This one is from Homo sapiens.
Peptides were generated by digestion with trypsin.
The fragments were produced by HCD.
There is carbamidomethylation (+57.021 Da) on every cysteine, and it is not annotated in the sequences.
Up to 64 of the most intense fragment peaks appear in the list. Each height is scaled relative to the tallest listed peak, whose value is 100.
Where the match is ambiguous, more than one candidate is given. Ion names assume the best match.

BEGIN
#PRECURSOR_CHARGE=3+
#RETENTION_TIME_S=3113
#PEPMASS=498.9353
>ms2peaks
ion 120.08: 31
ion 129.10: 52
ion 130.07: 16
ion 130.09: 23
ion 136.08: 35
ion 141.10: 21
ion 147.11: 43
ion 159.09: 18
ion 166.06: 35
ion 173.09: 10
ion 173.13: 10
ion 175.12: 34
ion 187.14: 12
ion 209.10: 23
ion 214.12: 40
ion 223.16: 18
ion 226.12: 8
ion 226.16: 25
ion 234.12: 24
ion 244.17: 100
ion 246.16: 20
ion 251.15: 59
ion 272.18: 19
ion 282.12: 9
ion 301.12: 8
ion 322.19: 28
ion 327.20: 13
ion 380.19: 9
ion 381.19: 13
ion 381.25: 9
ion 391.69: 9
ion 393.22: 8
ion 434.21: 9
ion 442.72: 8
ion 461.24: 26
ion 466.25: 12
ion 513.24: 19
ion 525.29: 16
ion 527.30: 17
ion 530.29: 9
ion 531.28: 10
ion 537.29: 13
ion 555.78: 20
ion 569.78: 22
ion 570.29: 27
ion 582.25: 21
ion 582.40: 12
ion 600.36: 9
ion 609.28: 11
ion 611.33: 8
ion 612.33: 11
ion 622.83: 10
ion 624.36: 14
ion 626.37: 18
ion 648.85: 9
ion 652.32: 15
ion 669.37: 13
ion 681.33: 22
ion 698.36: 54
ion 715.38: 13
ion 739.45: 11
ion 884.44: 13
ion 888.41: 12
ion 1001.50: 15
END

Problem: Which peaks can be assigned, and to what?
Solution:
147.11 y1+
244.17 y2+
600.36 y5+
715.38 y6+
622.83 y11++
461.24 y12+++
251.15 b2+
322.19 b3+
569.78 b10++
129.10 y1-H2O+
130.09 y1-NH3+
226.16 y2-H2O+
698.36 y6-NH3+
223.16 a2+
393.22 int AIHA
159.09 imm W

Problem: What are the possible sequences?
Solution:
* IHAIHAHN[Deamidated]GWIPK [almost certain]